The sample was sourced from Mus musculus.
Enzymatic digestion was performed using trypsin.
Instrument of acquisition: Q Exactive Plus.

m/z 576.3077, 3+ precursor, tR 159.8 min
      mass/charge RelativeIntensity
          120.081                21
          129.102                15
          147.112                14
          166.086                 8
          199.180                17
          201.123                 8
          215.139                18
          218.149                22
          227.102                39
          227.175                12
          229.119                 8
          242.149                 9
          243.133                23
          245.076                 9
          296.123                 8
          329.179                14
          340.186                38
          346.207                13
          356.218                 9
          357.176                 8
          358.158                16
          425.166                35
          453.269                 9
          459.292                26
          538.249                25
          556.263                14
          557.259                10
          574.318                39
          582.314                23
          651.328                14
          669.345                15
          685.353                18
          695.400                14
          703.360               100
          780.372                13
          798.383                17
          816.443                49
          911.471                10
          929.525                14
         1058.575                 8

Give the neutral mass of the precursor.
1725.901 Da, which is the difference m/z − 1.00728 multiplied by 3.

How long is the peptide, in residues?
The peptide has 15 residues.

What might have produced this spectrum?
ESPELLELIEDLQAK (0.99)

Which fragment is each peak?
| m/z | ion |
|---|---|
| 147.112 | y1 |
| 218.149 | y2 |
| 346.207 | y3 |
| 459.292 | y4 |
| 574.318 | y5 |
| 703.360 | y6 |
| 816.443 | y7 |
| 929.525 | y8 |
| 1058.575 | y9 |
| 556.263 | b5 |
| 669.345 | b6 |
| 798.383 | b7 |
| 911.471 | b8 |
| 129.102 | y1-H2O |
| 201.123 | y2-NH3 |
| 329.179 | y3-NH3 |
| 685.353 | y6-H2O |
| 296.123 | b3-H2O |
| 425.166 | b4-H2O |
| 538.249 | b5-H2O |
| 651.328 | b6-H2O |
| 780.372 | b7-H2O |
| 199.180 | int. LL-CO |
| 215.139 | int. EL-CO |
| 227.102 | int. PE |
| 227.175 | int. LL |
| 229.119 | int. DL |
| 242.149 | int. LQ |
| 243.133 | int. EL |
| 245.076 | int. ED |
| 340.186 | int. PEL |
| 356.218 | int. ELL |
| 357.176 | int. DLQ |
| 358.158 | int. IED |
| 453.269 | int. PELL |
| 582.314 | int. PELLE |
| 695.400 | int. PELLEL |

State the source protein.
Something about silencing protein 10 (Utp3, Q9JI13), residues 218 to 232.

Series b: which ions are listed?
b5, b6, b7 and b8.

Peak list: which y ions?
y1, y2, y3, y4, y5, y6, y7, y8 and y9.

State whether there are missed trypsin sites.
Zero.